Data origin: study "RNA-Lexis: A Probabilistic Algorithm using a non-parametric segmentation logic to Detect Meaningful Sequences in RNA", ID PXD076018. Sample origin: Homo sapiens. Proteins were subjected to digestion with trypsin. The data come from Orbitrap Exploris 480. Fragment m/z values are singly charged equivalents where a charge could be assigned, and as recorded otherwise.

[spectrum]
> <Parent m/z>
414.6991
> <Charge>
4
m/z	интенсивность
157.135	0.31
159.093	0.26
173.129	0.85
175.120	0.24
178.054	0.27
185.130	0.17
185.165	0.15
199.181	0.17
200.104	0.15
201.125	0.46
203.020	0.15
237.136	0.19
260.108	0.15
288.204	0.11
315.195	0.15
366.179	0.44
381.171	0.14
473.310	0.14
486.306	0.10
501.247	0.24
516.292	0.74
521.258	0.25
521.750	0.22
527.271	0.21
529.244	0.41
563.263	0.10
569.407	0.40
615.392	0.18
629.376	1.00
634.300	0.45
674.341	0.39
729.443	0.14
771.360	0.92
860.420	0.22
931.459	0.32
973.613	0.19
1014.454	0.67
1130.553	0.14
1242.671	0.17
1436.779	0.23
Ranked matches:
- VHEYLGWHADC(cam)IR	0.99
Chemical formula: C74H106N22O20S | Monoisotopic mass: 1654.7674 Da | Precursor error: -0.1 ppm | Share of listed intensity explained: 34% | Bond coverage: 9 of 12 | Order not shown by the fragments: V1-H2, G6-W7, D10-C11
Peak identities:
y1 175.120
y2 288.204
y4 563.263
y5 634.300
y6 771.360
y8 1014.454
b2 237.136
b3 366.179
b4 529.244
a4 501.247
GWH internal 381.171
Imm-W 159.093